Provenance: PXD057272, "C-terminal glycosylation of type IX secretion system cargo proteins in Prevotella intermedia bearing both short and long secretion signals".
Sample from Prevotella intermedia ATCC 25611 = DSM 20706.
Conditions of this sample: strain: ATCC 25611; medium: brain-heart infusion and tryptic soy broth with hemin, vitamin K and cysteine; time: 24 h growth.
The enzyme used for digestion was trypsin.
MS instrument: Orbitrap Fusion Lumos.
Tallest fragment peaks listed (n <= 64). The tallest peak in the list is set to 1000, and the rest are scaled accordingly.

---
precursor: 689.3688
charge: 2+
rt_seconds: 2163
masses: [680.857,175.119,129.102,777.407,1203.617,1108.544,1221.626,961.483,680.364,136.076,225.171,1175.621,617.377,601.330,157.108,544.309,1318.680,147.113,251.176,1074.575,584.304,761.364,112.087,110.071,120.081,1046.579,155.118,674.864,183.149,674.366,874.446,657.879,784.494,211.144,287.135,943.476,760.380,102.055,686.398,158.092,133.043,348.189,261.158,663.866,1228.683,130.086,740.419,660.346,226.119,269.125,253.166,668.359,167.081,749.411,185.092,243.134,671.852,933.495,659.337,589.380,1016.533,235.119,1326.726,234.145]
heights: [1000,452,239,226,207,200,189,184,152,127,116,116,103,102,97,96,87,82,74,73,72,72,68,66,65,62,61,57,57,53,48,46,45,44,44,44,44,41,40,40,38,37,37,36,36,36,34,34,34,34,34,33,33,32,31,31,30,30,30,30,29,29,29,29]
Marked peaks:
m/z 175.119: y1
m/z 601.330: y5
m/z 761.364: y6
m/z 1108.544: y9
m/z 1221.626: y10
m/z 617.377: b5
m/z 777.407: b6
m/z 961.483: b8
m/z 1074.575: b9
m/z 1203.617: b10
m/z 157.108: y1-H2O
m/z 158.092: y1-NH3
m/z 287.135: y2-NH3
m/z 584.304: y5-NH3
m/z 253.166: b2-NH3
m/z 760.380: b6-NH3
m/z 943.476: b8-H2O
m/z 589.380: a5
m/z 749.411: a6
m/z 933.495: a8
m/z 1046.579: a9
m/z 1175.621: a10
m/z 680.364: prec-H2O++
m/z 680.857: prec-NH3++
m/z 167.081: int(PS-H2O)
m/z 185.092: int(PS)
m/z 243.134: int(LE)
m/z 261.158: int(IF)
m/z 348.189: int(IFS)
m/z 102.055: E immonium
m/z 112.087: R-NH3 immonium
m/z 120.081: F immonium
m/z 133.043: C(cam) immonium
Best hit: RIFSLC(+57.02)PSLER
Match confidence: 99%
PTMs: carbamidomethylation on C6; Calculated monoisotopic mass: 1376.7235 Da; Precursor error: -0.3 ppm; Bonds covered: 7 of 10; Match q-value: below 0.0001; Precursor neutral mass: 1376.723 Da; Order not fixed by the main ion series: F3-L5, P7-S8